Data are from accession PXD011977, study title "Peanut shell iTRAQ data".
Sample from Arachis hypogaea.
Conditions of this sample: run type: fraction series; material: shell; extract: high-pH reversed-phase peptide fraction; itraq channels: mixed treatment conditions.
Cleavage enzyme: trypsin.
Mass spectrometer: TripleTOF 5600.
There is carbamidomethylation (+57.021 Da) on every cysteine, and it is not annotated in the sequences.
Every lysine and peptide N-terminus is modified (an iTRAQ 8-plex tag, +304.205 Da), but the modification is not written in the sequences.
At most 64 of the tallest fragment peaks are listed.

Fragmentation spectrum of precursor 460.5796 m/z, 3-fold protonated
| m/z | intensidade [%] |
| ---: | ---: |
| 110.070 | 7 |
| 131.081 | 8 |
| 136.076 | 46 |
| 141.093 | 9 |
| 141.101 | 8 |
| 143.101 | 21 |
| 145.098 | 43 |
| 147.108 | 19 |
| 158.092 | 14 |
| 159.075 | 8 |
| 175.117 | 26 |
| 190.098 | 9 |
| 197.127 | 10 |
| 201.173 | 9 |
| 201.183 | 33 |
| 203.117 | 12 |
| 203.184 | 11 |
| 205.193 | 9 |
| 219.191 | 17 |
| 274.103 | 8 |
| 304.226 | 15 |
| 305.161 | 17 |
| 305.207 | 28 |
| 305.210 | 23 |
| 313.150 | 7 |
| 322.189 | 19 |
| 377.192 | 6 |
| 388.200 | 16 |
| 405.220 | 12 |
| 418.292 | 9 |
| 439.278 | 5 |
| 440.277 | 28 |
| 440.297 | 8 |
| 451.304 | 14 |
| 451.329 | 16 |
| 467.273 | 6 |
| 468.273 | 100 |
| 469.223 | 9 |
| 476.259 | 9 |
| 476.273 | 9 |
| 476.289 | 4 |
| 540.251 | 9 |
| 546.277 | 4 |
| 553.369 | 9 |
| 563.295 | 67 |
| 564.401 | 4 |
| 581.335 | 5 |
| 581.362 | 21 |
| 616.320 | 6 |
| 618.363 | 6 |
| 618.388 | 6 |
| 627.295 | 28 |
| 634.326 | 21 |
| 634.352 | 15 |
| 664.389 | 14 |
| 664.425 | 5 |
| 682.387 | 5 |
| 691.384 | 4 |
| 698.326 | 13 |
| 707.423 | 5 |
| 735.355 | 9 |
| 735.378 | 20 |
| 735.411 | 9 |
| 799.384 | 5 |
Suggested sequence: YLTASAM(ox)FR (99%)
PTMs: oxidation on M7; Formula: C55[13C]7H98N15[15N]O17S; Precursor mass error: -3.8 ppm; Intensity explained: 49%; Neutral mass: 1378.717 Da
Interpreted peaks:
m/z 175.117: y1
m/z 322.189: y2
m/z 469.223: y3
m/z 540.251: y4
m/z 627.295: y5
m/z 698.326: y6
m/z 799.384: y7
m/z 468.273: b1
m/z 581.362: b2
m/z 158.092: y1-NH3
m/z 305.161: y2-NH3
m/z 476.259: y4-CH4SO
m/z 563.295: y5-CH4SO
m/z 735.378: y7-CH4SO
m/z 664.389: b3-H2O
m/z 440.277: a1
m/z 553.369: a2
m/z 136.076: imm Y
m/z 305.210: whole tag